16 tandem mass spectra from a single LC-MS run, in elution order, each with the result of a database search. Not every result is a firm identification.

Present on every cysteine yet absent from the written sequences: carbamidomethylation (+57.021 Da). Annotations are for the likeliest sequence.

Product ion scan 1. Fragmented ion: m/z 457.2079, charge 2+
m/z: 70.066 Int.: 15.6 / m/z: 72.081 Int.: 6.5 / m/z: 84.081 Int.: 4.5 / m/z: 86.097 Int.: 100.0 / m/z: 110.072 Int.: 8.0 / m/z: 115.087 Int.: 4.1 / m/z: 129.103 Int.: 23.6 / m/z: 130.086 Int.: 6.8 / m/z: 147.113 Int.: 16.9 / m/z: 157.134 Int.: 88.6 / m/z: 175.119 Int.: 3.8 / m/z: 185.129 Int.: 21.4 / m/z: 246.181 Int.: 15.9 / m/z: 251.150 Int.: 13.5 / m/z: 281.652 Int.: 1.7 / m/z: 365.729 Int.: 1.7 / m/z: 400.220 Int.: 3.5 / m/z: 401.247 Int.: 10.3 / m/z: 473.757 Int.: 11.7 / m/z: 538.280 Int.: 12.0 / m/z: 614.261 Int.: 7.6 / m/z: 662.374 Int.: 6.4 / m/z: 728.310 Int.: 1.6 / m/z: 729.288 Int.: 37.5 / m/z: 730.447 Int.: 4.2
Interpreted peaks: none made
Best hit: unassigned

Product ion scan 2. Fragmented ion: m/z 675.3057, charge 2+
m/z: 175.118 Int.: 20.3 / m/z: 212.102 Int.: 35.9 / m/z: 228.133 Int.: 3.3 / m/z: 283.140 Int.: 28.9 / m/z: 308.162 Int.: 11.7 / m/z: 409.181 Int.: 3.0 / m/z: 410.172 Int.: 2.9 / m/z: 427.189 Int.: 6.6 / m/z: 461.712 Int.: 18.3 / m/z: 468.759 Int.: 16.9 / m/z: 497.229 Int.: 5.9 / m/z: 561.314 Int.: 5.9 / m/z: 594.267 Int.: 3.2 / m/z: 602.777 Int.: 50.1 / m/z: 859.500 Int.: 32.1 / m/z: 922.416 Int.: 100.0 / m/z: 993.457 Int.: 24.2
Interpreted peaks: none made
Best hit: unidentified

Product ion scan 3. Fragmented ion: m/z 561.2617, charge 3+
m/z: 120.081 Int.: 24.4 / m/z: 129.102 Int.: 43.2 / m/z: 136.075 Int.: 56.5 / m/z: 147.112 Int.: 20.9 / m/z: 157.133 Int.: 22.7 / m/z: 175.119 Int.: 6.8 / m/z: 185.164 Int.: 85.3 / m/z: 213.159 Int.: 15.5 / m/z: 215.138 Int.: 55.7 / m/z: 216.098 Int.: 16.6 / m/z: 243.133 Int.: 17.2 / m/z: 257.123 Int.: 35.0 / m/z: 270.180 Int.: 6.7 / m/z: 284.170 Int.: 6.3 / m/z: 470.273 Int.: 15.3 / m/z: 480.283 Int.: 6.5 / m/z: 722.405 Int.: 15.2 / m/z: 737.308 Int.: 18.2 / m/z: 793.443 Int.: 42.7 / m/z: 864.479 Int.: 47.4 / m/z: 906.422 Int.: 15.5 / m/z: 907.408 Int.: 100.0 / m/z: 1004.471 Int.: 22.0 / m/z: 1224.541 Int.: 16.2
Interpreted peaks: 147.11 [y1]; 284.17 [y2]; 1004.47 [y8]; 1224.54 [y10]; 243.13 [b2]; 129.10 [y1-18]; 215.14 [a2]; 120.08 [Imm-F]; 136.08 [Imm-Y]
Best hit: IESQGYSDEFIEHK
Certainty: 90%
Mods: none
Elemental formula: C74H108N18O27
Precursor error: +0.1 ppm
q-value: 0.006
Residues whose order the peaks leave open: I1-E2, S3-Q4, G5-Y6, S7-E12
Further peaks fit a co-eluting peptide: AGQAALEYGLK, charge 2, m/z 560.80; its peaks: 257.12 [b3]; 480.28 [y4]; 722.41 [y6]; 793.44 [y7]; 864.48 [y8]

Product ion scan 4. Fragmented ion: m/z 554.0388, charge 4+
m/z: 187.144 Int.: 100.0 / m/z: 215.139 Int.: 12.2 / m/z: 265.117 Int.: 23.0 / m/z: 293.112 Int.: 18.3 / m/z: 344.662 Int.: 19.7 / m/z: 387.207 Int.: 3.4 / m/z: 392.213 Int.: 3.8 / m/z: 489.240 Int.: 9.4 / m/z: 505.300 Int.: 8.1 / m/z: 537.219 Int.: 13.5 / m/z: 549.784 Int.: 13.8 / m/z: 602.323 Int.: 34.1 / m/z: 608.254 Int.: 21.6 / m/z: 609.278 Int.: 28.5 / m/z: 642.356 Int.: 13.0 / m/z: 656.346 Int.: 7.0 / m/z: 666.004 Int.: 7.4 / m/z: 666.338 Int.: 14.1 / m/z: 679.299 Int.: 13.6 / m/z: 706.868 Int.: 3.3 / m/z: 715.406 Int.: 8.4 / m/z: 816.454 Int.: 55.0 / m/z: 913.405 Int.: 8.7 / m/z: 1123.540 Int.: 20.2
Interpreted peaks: 392.21 [y4]; 505.30 [y5]; 642.36 [y6]; 656.35 [y12^2+]; 706.87 [y13^2+]; 344.66 [b5^2+]; 609.28 [b10^2+]; 549.78 [precursor-17^4+]
Best hit: CKRQDLTGEEIQLHLSTGK
Certainty: 90%
Mods: only the fixed ones
Elemental formula: C92H157N29O32S
Precursor error: -0.4 ppm
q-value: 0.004
Residues whose order the peaks leave open: C1-D5, G8-E10, I11-L13, S16-K19

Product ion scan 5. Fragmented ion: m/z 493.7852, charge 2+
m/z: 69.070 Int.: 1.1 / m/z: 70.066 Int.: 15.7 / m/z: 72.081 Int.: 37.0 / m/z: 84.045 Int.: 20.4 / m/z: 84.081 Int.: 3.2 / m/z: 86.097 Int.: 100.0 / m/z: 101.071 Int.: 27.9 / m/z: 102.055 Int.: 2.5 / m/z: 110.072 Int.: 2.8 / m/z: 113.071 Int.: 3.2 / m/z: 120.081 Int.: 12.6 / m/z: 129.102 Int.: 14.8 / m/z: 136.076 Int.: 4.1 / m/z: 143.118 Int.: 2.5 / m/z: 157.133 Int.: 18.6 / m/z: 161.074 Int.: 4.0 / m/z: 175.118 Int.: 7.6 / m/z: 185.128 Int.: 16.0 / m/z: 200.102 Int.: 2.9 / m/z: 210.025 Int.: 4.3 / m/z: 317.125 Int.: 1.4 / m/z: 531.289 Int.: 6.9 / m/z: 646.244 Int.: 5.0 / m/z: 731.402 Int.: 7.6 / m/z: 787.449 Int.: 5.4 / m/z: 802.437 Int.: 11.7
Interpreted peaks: 175.12 [y1]; 531.29 [y4]; 731.40 [y6]; 802.44 [y7]; 185.13 [b2]; 157.13 [a2]; 84.05 [Imm-Q-17]; 86.10 [Imm-L/I]; 101.07 [Imm-Q]
Best hit: ALASIIQDR
Certainty: 75%

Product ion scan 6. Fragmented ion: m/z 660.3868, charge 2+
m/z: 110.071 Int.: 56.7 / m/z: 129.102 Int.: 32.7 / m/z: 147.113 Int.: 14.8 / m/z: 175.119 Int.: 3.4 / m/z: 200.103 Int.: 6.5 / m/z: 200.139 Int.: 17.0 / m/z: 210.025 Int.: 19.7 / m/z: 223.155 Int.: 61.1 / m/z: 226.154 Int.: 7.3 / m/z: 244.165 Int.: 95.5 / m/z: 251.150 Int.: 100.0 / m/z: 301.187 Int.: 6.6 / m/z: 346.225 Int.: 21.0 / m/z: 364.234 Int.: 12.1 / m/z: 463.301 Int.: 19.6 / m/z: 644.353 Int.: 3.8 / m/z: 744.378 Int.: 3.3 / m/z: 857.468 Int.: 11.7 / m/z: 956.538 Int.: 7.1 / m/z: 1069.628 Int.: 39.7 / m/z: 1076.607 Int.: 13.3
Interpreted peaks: 147.11 [y1]; 244.17 [y2]; 744.38 [y8]; 857.47 [y9]; 956.54 [y10]; 1069.63 [y11]; 251.15 [b2]; 364.23 [b3]; 463.30 [b4]; 1076.61 [b11]; 129.10 [y1-18]; 226.15 [y2-18]; 346.23 [b3-18]; 223.16 [a2]; 110.07 [Imm-H]
Best hit: HLLVISAVGADPK
Certainty: 65%
Lower-ranked matches: HLLVVSALGADPK (35%)

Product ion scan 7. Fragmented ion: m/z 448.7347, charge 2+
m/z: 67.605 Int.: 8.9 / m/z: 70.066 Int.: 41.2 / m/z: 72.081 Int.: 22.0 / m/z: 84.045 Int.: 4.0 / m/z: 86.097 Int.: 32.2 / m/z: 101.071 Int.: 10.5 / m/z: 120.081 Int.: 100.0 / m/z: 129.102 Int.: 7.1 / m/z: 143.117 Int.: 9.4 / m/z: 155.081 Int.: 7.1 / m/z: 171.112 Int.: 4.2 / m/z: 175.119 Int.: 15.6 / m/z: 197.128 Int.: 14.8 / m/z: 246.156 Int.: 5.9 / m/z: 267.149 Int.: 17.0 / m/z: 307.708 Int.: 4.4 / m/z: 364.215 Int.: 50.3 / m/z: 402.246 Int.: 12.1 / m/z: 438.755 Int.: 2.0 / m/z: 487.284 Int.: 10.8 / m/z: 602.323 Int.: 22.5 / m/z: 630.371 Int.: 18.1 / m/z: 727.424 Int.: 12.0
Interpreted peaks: none made
Best hit: no reliable match

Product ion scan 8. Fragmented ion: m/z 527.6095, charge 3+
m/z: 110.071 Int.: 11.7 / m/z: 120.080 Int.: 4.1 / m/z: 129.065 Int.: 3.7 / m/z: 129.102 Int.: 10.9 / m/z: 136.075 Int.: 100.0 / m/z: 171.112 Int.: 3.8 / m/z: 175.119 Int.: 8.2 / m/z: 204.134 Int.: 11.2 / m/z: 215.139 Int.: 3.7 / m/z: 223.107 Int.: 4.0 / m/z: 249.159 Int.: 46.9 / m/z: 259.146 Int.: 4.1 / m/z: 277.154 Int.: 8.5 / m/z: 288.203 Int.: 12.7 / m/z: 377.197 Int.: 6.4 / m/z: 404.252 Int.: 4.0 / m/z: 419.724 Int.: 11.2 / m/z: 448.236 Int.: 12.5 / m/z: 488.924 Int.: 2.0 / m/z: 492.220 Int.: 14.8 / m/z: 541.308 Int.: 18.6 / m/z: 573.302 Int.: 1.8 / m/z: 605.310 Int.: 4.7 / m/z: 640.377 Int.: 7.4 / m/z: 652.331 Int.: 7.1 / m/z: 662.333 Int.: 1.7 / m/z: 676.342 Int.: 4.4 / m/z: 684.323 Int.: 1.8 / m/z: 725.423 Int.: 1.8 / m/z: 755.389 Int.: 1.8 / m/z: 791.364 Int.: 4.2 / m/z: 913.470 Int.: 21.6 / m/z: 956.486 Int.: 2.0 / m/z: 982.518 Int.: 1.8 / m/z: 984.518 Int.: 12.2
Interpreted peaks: none made
Best hit: unknown

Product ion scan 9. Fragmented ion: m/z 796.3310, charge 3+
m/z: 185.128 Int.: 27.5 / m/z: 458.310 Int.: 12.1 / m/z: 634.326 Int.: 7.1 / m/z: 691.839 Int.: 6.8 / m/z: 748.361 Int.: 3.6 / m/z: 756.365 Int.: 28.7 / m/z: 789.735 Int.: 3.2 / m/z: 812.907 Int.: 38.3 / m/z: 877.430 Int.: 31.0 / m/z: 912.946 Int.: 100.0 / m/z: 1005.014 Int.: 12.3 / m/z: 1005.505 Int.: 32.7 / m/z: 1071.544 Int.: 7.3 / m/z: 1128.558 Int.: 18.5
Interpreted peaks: none made
Best hit: none found

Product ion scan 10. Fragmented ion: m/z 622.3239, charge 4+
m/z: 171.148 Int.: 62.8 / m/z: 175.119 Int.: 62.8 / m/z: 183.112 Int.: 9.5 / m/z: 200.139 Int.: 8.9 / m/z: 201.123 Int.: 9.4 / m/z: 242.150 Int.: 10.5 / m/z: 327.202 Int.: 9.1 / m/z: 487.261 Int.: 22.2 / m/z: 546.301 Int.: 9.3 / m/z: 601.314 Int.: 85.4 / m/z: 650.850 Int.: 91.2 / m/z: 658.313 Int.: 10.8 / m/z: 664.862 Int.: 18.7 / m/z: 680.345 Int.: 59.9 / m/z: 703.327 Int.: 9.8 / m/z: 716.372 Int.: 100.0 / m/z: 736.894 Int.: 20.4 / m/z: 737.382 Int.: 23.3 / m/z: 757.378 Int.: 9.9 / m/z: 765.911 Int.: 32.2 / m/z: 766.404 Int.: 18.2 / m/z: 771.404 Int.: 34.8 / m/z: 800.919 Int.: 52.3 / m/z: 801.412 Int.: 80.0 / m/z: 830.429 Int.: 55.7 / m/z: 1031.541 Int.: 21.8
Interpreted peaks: none made
Best hit: unassigned

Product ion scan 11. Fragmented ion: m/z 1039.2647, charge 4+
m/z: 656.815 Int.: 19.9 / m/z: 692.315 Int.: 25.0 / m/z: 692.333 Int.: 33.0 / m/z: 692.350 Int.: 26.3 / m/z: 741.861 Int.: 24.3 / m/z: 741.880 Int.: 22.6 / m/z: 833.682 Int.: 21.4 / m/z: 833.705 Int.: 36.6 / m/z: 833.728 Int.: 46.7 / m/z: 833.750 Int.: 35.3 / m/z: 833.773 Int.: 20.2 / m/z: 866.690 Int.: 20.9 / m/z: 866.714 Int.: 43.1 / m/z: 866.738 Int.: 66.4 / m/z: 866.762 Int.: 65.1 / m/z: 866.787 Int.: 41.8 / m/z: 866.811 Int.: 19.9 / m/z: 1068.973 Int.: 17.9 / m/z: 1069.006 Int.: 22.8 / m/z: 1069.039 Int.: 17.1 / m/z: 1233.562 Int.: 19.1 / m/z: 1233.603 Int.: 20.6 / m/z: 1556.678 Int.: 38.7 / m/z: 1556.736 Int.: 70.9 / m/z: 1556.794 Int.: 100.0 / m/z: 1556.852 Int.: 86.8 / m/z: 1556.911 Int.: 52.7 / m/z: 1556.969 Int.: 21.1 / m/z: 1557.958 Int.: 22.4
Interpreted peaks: 1233.60 [y10]; 1556.79 [y13]; 656.82 [b13^2+]; 692.33 [b14^2+]; 741.88 [b15^2+]; 1069.01 [b21^2+]; 833.73 [b24^3+]; 866.76 [b25^3+]
Best hit: KGAGLDGDAVQYHAVSYEGFAPHQVPLIVECLTDNINR
Certainty: 50%

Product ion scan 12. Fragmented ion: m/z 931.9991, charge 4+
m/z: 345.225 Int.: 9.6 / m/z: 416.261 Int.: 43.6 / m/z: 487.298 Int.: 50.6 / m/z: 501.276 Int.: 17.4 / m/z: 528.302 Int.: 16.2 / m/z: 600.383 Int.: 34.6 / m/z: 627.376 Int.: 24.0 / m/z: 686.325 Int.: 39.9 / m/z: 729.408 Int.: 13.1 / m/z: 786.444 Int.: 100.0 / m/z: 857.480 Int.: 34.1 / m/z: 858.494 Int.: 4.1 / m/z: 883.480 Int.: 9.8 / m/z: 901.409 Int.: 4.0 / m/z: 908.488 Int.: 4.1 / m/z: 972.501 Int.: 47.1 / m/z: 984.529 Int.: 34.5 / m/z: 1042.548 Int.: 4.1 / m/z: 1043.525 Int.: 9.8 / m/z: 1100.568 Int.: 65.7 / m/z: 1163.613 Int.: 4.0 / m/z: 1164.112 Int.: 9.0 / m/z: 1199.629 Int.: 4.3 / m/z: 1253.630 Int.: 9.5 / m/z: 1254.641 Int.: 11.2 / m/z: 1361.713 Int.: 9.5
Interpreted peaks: none made
Best hit: no peptide assigned

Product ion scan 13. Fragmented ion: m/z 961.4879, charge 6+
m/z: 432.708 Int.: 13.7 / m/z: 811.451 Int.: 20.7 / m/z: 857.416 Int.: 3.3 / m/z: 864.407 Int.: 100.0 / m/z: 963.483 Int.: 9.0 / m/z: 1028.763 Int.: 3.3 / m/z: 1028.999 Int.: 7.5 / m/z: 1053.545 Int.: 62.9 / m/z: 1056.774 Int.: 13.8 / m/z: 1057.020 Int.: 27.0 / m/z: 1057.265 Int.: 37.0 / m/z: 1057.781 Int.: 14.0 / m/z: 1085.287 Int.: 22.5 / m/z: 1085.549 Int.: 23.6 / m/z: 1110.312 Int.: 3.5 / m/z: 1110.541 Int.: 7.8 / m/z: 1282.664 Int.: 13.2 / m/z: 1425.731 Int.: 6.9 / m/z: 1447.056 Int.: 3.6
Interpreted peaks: none made
Best hit: none found

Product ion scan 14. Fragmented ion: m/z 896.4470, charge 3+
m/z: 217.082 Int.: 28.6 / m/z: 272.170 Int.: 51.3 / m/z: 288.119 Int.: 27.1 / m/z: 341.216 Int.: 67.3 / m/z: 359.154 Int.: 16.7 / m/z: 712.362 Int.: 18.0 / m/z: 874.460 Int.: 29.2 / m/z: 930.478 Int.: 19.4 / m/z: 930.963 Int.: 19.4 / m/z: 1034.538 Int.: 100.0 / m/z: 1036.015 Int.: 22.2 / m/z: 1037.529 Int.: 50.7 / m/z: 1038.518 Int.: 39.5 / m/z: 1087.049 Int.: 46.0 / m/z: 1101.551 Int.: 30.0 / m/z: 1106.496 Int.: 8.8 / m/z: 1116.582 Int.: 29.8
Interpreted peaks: none made
Best hit: no confident match

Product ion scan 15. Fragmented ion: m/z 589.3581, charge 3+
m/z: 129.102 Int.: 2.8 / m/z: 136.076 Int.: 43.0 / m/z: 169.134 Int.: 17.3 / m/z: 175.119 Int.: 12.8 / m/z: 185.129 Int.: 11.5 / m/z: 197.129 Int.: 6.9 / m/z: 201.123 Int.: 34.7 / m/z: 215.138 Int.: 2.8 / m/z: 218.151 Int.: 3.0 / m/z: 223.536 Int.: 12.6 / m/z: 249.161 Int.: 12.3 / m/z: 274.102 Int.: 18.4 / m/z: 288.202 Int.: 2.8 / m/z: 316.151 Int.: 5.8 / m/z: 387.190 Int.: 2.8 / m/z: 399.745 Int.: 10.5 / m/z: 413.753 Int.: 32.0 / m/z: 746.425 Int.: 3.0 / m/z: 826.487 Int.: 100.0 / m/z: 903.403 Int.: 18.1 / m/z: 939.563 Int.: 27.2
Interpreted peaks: none made
Best hit: no confident match

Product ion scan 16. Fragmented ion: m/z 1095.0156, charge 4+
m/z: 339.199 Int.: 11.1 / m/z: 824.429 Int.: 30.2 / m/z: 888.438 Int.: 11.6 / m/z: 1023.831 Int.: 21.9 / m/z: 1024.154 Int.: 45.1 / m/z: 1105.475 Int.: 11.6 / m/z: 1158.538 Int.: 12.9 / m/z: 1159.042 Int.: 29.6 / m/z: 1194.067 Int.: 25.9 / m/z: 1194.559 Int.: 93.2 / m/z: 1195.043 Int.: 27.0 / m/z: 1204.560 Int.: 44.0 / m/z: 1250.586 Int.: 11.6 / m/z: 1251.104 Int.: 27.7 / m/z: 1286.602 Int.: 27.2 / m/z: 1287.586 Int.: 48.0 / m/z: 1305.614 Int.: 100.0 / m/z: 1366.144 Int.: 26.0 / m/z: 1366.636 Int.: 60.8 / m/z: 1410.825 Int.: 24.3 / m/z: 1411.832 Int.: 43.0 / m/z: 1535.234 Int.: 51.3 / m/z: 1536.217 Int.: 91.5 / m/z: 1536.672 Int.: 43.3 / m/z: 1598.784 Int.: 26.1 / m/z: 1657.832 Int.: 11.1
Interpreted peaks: none made
Best hit: unassigned

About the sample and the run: Material from Pseudomonas putida KT2440 was analysed. Recorded for this sample: strain: PaW85 (KT2440 isogenic); material: whole cells; genotype: wild type; medium: M9 glucose + casamino acids; time: mid-log phase. Digested with trypsin. The instrument used was LTQ Orbitrap XL.